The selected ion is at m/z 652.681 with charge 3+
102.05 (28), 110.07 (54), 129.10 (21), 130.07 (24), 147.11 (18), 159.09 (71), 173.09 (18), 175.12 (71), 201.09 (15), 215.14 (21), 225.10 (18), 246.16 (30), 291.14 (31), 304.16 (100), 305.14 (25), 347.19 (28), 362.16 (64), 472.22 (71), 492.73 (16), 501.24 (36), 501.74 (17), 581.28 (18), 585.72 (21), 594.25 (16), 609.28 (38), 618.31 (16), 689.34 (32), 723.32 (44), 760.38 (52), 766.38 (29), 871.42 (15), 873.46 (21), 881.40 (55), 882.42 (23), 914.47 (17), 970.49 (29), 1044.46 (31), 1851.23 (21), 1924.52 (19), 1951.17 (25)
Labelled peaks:
| m/z | ion |
|---|---|
| 760.38 | y8 |
| 689.34 | y7 |
| 970.49 | b9 |
| 102.05 | immonium E |
| 347.19 | y3 |
| 130.07 | y2-NH3²⁺ |
| 882.42 | b8-NH3 |
| 129.10 | y1-H2O |
| 873.46 | y9 |
| 147.11 | y1 |
| 618.31 | y6 |
Candidate sequences: {"VQKLDEDAALLAADGVAEK": "high"}
Mods: none | Calculated monoisotopic mass: 1955.0211 Da | Matched intensity: 22% | Bond coverage: 7 of 18 | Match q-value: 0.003 | Precursor neutral mass: 1955.021 Da | Order not shown by the fragments: V1-A9, D14-V16, A17-E18

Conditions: organism=Haloferax volcanii. Sample conditions: material: cytoplasmic extract, nickel affinity eluate; extract: His6-tag co-affinity isolation, tryptic digest. The digest was prepared with trypsin. Spectra were recorded on LTQ Orbitrap Velos using HCD fragmentation.